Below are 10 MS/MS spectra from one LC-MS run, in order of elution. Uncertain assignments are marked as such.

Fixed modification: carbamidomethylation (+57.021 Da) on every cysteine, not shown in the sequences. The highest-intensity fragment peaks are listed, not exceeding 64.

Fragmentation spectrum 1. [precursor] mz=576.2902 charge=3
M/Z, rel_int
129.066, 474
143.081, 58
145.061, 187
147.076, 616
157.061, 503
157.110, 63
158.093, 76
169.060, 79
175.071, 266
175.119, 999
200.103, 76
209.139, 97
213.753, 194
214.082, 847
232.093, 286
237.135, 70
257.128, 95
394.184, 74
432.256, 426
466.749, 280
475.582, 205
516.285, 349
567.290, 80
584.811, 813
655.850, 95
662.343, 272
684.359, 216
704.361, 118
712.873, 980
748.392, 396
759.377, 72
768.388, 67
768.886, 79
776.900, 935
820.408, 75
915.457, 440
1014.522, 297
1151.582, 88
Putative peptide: no peptide assigned
Precursor neutral mass: 1725.849 Da

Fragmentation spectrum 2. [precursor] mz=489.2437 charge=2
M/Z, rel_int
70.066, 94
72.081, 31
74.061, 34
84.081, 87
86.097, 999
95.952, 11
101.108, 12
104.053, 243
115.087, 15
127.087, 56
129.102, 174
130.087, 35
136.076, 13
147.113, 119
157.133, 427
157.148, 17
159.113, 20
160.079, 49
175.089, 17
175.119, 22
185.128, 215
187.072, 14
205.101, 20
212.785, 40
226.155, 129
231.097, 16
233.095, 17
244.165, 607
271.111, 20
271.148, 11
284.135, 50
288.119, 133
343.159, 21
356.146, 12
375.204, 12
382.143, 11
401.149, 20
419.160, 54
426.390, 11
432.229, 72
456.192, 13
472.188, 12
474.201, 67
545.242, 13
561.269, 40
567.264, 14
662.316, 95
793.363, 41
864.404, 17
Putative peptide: LAMSE(+14.02)GMPK (0.65)
Precursor neutral mass: 976.473 Da
Interpreted peaks: {"Imm-L/I": 86.097, "y2": 244.165, "a2": 157.133, "Imm-M": 104.053, "b2": 185.128, "y1-H2O": 129.102, "internal SE(+14.02)G": 288.119, "y2-H2O": 226.155, "y1": 147.113, "y6": 662.316, "Imm-P": 70.066, "Imm-K-NH3": 84.081, "y4": 432.229, "internal MSE(+14.02)G": 419.160, "y7": 793.363, "y1-NH3": 130.087, "y8": 864.404, "internal SE(+14.02)": 231.097, "y3": 375.204, "Imm-K": 101.108}

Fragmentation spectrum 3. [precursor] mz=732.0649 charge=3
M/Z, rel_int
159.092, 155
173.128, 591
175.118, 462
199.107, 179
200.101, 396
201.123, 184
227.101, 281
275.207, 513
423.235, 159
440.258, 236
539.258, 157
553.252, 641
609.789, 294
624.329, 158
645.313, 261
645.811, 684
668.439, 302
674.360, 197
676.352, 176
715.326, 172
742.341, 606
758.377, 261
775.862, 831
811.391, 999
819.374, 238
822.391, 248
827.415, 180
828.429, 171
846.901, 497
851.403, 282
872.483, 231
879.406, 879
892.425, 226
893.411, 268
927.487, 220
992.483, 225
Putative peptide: AQEEQRHPELAFNAALLKK at M+1 (0.99)
Precursor neutral mass: 2193.173 Da (M+1 peak)
Order taken from the database: A1-Q2, E3-R6, P8-E9, F12-N13
Interpreted peaks: {"b14++": 811.391, "b7": 879.406, "b13++": 775.862, "b11++ 13C": 645.811, "b9++": 553.252, "b6": 742.341, "y2": 275.207, "b15++": 846.901, "b2": 200.101, "b10++": 609.789, "a7": 851.403, "internal PE": 227.101, "b11++": 645.313, "internal PE-CO": 199.107}

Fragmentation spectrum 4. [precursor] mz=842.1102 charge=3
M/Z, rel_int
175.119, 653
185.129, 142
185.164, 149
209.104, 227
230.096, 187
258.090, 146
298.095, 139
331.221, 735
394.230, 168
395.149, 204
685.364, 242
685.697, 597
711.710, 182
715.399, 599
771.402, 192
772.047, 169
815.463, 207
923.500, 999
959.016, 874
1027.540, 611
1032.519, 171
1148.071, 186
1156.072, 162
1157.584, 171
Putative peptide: VLPCHASETIPGLVFDNVKDRR at M+1 (0.90)
Precursor neutral mass: 2523.309 Da (M+1 peak)
Order taken from the database: V1-L2, P3-C4, S7-E8, T9-D16, N17-D20
Interpreted peaks: {"y16++": 923.500, "y17++": 959.016, "y2": 331.221, "y1": 175.119, "y18++": 1027.540, "internal HA": 209.104, "y14++": 815.463, "internal PCH": 395.149, "internal PC-CO": 230.096, "y8-NH3": 1032.519, "y6++": 394.230, "y20++": 1156.072, "a2": 185.164, "internal PC": 258.090, "internal CH": 298.095}

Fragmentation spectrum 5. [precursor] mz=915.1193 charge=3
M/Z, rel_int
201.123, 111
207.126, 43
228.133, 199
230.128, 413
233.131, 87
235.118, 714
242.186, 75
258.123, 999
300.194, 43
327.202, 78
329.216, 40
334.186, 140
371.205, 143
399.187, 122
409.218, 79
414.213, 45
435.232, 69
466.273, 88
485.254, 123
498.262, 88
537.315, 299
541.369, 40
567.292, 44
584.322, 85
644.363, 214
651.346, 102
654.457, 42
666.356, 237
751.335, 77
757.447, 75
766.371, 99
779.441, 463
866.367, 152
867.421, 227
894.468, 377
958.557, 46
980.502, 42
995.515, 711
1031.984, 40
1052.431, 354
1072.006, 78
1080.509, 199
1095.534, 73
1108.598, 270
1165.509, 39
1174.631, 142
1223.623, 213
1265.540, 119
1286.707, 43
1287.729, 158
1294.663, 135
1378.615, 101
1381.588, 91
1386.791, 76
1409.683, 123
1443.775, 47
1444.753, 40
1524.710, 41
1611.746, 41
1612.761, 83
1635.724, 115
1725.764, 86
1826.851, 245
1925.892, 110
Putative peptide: not identified
Precursor neutral mass: 2742.336 Da

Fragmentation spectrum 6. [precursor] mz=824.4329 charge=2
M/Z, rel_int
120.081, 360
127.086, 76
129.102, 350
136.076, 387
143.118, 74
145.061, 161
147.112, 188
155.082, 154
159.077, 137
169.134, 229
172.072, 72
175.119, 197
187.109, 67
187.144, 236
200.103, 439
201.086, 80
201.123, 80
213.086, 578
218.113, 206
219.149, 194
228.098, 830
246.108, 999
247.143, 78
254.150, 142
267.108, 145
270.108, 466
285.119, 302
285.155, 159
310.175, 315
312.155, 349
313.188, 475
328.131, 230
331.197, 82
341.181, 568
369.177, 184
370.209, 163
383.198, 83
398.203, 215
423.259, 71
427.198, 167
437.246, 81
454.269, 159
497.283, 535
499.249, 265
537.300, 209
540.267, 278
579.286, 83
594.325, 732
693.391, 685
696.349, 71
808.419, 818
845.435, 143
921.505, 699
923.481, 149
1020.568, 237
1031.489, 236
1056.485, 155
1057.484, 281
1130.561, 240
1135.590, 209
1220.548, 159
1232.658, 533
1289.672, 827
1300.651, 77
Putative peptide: unknown
Precursor neutral mass: 1646.851 Da

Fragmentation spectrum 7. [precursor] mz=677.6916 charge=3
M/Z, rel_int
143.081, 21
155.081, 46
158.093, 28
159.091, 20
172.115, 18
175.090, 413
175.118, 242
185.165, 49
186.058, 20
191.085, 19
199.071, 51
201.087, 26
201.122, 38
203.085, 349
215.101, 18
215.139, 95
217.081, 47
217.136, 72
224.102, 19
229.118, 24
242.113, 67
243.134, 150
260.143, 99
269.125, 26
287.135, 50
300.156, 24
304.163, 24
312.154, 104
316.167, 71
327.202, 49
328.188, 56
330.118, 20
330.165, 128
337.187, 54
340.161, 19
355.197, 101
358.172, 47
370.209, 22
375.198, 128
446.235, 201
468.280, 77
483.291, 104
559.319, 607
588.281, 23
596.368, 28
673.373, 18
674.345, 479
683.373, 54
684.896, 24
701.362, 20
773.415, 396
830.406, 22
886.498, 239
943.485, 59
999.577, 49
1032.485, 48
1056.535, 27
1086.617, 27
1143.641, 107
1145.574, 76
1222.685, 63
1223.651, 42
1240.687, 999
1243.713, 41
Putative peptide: unassigned
Precursor neutral mass: 2030.053 Da

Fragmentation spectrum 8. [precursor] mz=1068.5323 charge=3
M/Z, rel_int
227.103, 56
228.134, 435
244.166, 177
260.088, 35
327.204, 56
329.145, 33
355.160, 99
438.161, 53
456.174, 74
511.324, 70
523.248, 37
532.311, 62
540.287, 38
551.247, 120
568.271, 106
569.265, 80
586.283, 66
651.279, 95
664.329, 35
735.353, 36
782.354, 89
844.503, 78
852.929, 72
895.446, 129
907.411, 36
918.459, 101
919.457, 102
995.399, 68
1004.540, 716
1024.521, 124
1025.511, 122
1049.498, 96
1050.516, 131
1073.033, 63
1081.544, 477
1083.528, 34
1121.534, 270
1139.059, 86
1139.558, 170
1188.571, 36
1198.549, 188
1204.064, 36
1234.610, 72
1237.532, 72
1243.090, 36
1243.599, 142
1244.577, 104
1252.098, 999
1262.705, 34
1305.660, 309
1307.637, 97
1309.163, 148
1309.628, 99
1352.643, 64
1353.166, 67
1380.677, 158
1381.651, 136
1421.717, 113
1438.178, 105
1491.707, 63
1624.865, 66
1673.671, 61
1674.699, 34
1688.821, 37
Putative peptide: unassigned
Precursor neutral mass: 3202.575 Da

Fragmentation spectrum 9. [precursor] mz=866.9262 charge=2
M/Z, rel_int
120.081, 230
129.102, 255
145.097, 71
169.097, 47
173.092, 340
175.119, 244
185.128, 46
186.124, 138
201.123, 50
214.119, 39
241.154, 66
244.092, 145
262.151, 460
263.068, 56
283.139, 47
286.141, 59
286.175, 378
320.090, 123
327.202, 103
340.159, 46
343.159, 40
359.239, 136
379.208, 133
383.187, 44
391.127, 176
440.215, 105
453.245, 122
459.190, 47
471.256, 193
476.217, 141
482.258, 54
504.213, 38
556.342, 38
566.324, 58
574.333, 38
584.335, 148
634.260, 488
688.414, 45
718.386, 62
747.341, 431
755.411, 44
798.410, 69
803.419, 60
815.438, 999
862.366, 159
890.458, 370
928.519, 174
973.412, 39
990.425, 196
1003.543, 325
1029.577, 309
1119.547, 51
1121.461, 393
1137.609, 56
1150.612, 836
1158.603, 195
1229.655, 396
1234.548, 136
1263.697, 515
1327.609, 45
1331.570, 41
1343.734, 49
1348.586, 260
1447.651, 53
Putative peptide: AGDM(+15.99)IAETLPPLEFGR (0.90)
Precursor neutral mass: 1731.838 Da
Order taken from the database: A1-D3, P11-E13, F14-G15
Interpreted peaks: {"y7": 815.438, "y11": 1229.655, "y9": 1029.577, "y1": 175.119, "Imm-F": 120.081, "y10": 1158.603, "b4": 391.127, "y8": 928.519, "b3": 244.092, "a5": 476.217, "y3": 379.208, "internal GDM(+15.99)": 320.090, "b5-CH4SO": 440.215, "y7-NH3": 798.410, "y6": 718.386, "b5": 504.213}

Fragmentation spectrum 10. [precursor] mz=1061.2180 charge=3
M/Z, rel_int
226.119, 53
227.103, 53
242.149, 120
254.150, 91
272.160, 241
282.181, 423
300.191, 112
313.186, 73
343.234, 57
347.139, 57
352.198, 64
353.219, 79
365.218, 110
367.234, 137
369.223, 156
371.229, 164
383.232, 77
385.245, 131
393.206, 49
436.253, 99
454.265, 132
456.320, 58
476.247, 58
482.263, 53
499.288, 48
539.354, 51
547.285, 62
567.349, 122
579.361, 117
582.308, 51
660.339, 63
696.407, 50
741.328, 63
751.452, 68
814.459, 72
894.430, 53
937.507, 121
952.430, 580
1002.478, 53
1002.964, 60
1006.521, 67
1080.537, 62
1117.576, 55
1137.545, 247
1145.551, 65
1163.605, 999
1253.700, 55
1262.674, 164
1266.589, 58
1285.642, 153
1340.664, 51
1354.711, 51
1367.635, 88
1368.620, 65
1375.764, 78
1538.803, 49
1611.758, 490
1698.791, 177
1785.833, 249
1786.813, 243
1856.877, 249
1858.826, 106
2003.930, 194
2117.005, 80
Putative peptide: VSLALQPIATALFASSPFAEGRPNGFQSM(+15.99)R at M+2 (0.60)
Precursor neutral mass: 3180.632 Da (M+2 peak)
Interpreted peaks: {"y8": 952.430, "b3-H2O": 282.181, "b4": 371.229, "b3": 300.191, "b4-H2O": 353.219, "y6": 741.328, "a4": 343.234}

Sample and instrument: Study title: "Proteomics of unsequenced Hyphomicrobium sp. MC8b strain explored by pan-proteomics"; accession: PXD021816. The origin of the sample is Hyphomicrobium sp. MC8b. Sample details: strain: MC8b; material: cells; medium: mineral minimal medium; time: exponential phase; genome: PRJEB40967. Protease: trypsin. Run on Q Exactive HF.